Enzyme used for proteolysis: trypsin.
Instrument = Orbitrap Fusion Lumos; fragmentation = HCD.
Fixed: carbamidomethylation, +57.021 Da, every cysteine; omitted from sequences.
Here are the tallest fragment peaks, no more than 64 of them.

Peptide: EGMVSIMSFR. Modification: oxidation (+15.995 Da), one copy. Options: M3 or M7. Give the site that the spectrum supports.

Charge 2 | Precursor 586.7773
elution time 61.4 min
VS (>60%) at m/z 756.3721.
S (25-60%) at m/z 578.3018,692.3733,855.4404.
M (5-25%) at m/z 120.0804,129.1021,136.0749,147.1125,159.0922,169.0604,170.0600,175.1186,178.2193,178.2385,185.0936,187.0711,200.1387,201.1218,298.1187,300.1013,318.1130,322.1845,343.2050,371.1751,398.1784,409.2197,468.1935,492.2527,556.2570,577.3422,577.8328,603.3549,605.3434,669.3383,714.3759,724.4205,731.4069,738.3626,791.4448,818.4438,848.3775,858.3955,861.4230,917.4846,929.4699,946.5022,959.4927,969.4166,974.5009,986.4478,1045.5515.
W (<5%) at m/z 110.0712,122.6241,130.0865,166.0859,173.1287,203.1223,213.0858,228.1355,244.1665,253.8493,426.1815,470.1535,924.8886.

y4 at 556.2570, y6 at 756.3721 and y7 at 855.4404 can be matched with the modification on M7, but not with it on M3. The modification is located at M7, i.e. EGMVSIM(ox)SFR.

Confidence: confident, 99%
Fragment ions:
* 756.3721 = y6
* 692.3733 = y6-CH4SO
* 855.4404 = y7
* 556.2570 = y4
* 318.1130 = b3
* 669.3383 = y5
* 187.0711 = b2
* 300.1013 = b3-H2O
* 791.4448 = y7-CH4SO
* 120.0804 = imm F
* 175.1186 = y1
* 409.2197 = y3
* 605.3434 = y5-CH4SO
* 169.0604 = b2-H2O
* 738.3626 = y6-H2O
* 322.1845 = y2